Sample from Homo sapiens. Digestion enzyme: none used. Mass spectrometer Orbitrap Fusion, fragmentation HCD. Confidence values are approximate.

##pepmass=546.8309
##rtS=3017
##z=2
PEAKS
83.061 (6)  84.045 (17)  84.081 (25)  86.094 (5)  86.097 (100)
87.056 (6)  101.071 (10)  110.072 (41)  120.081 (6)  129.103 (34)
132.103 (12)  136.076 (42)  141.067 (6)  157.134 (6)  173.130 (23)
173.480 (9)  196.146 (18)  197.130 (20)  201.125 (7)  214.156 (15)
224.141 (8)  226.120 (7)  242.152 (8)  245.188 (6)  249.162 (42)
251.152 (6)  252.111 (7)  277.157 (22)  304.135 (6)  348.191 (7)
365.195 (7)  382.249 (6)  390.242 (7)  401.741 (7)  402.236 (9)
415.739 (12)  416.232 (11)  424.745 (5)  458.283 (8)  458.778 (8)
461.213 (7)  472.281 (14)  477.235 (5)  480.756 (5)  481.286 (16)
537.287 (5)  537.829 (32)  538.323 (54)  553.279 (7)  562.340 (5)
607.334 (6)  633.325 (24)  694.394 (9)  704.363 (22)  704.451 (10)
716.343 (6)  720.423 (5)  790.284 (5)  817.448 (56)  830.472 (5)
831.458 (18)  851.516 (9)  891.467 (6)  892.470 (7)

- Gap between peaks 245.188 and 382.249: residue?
  The gap amounts to 137.061; the matching residue is histidine (H) at residue mass 137.059.

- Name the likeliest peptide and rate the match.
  {"QLNKLNHLL": 0.98}

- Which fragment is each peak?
  Imm-Q-NH3 84.045, Imm-K-NH3 84.081, Imm-L/I 86.097, Imm-N 87.056, a1 101.071, Imm-H 110.072, y1 132.103, a2 214.156, b2-H2O 224.141, b2 242.152, y2 245.188, HL internal 251.152, NH internal 252.111, LNH internal 365.195, y3 382.249, b7-H2O^2+ 415.739, b7-NH3^2+ 416.232, b7^2+ 424.745, b8-H2O^2+ 472.281, b8^2+ 481.286, precursor-H2O^2+ 537.829, precursor-NH3^2+ 538.323, b6-NH3 694.394, b7-H2O 830.472, b7-NH3 831.458, y7 851.516

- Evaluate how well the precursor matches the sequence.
  Error +1.9 ppm vs. calculated m/z 546.8298.

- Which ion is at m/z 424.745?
  Ion: b7^2+. m/z: 424.745. Corresponds to the first 7 residues (QLNKLNH), charge 2+.

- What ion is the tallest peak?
  Peak at m/z 86.097, assigned Imm-L/I: the immonium ion of leucine or isoleucine.

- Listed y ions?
  y1, y2, y3 and y7.